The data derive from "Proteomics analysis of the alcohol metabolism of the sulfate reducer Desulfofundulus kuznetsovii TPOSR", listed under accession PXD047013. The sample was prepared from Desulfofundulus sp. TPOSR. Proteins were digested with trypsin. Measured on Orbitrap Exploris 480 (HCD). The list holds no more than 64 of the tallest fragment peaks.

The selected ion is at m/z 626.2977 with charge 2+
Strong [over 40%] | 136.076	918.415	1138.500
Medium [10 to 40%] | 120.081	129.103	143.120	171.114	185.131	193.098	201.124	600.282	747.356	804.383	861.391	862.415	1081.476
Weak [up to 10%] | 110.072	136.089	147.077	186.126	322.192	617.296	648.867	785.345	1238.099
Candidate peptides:
1. LGYGGGFYDRF, 99%
Modifications: none; Molecular formula: C60H78N14O16; Theoretical neutral mass: 1250.5720 Da; Precursor error: +7.0 ppm; Matched intensity: 73%; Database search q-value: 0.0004
Peak assignments: F immonium (120.081), Y immonium (136.076), a2 (143.120), b2 (171.114), y2 (322.192), y4 (600.282), p-H2O^2 (617.296), y5 (747.356), y6 (804.383), y7 (861.391), y8 (918.415), y9 (1081.476), y10 (1138.500)